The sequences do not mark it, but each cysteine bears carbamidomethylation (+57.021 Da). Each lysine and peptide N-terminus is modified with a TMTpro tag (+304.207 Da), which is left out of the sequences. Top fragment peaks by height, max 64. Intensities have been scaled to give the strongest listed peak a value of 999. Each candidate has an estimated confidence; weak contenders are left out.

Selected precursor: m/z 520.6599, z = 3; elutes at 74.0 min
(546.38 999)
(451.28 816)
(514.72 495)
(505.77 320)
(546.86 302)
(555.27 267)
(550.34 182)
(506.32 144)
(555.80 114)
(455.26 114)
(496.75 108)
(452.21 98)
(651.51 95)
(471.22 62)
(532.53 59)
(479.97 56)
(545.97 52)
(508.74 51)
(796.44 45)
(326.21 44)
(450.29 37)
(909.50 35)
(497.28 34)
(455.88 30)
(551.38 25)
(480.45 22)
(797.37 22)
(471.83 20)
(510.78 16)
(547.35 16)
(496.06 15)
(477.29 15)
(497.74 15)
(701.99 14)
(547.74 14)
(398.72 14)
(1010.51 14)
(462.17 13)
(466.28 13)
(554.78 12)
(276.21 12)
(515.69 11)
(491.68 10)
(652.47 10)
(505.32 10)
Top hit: TYLGGLTVK
Certainty: 0.99
Modifications: only the fixed ones; Molecular formula: C60[13C]14H124N12[15N]4O19; Theoretical neutral mass: 1558.9580 Da; Error: -0.1 ppm; Backbone bonds with an ion: 4 of 8; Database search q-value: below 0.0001; Measured neutral mass: 1558.958 Da; Order taken from the database: T1-G5
Marked peaks:
| m/z | ion |
|---|---|
| 451.28 | y1 +K |
| 550.34 | y2 +V |
| 651.51 | y3 +T |
| 326.21 | y3++ |
| 796.44 | b5 |
| 909.50 | b6 +L |
| 455.26 | b6++ |
| 1010.51 | b7 +T |
| 505.77 | b7++ |
| 555.27 | b8++ +V |
| 546.38 | b8-H2O++ |
| 496.75 | y7++ or b7-H2O++ |
| 514.72 | p-H2O+++ |
| 452.21 | y1 13C |
| 652.47 | y3 13C |
| 797.37 | b5 13C |

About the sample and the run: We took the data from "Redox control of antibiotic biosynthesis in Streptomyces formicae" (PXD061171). The sample was taken from Streptomyces formicae. Proteolytic enzyme: trypsin. Setup: Orbitrap Eclipse, CID. Expect fragment mass errors of up to 0.5 m/z.